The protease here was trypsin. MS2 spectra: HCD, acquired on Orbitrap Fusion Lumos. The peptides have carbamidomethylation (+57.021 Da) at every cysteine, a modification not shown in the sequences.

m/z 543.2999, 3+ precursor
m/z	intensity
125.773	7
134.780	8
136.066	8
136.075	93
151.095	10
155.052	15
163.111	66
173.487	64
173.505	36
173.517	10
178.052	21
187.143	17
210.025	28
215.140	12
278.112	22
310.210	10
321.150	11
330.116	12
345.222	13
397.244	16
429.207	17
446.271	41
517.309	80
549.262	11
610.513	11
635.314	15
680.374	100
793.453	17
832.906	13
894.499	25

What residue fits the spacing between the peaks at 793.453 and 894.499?
The spacing of 101.046 matches threonine (T), whose residue mass is 101.048.

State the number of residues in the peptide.
14 residues in total.

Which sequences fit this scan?
YNFPLVTLYATLGR (prob. 99%)

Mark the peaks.
345.222 -> y3, 446.271 -> y4, 517.309 -> y5, 680.374 -> y6, 793.453 -> y7, 894.499 -> y8, 278.112 -> b2, 635.314 -> b5, 187.143 -> int(TL-28), 215.140 -> int(TL), 310.210 -> int(PLV), 136.075 -> Imm-Y